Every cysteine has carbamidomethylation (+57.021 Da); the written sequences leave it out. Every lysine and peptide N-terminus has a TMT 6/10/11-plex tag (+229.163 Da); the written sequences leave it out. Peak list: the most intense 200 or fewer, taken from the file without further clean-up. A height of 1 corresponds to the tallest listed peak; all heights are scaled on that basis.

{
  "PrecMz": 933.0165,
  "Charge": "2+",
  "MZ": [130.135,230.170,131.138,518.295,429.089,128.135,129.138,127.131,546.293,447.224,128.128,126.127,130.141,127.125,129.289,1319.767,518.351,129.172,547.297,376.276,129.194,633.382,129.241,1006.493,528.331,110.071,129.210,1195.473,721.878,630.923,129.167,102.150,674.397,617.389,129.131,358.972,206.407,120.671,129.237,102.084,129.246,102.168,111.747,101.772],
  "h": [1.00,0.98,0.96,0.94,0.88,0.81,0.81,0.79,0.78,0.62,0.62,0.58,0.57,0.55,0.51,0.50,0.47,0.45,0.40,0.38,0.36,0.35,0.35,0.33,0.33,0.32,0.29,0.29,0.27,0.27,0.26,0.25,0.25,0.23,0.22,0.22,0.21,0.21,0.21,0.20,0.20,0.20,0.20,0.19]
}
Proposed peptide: CGVPFTDLLDAAK - high, 99%
Elemental formula: C78[13C]8H139N17[15N]2O24S
Precursor mass error: +0.8 ppm
Share of listed intensity explained: 64%
Bond coverage: 6 of 12
From protein: AMP deaminase 2 (Ampd2, Q02356)
Neutral mass: 1864.018 Da
Order not fixed by the main ion series: C1-G2, P4-D7
Peak assignments: tag reporter = 126.127, tag reporter = 127.125, tag reporter = 127.131, tag reporter = 128.128, tag reporter = 128.135, tag reporter = 129.131, tag reporter = 129.138, tag reporter = 130.135, tag reporter = 130.141, tag reporter = 131.138, cleaved tag = 230.170, y_1 = 376.276, b_2 = 447.224, a_3 = 518.295, y_3 = 518.351, b_3 = 546.293, b_3 M+1 = 547.297, y_4 = 633.382, b_7 = 1006.493, y_10 = 1319.767

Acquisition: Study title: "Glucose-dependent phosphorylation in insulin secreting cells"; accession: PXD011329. The sample derives from Rattus norvegicus. Recorded for this sample: strain: INS-1E; material: cell lysate; medium: Krebs-Ringer bicarbonate HEPES buffer; multiplexed conditions: high glucose 16.7 mM and low glucose 2.5 mM at 5, 30 and 60 min. Protein digestion was performed with trypsin. Data were collected on LTQ Orbitrap Elite.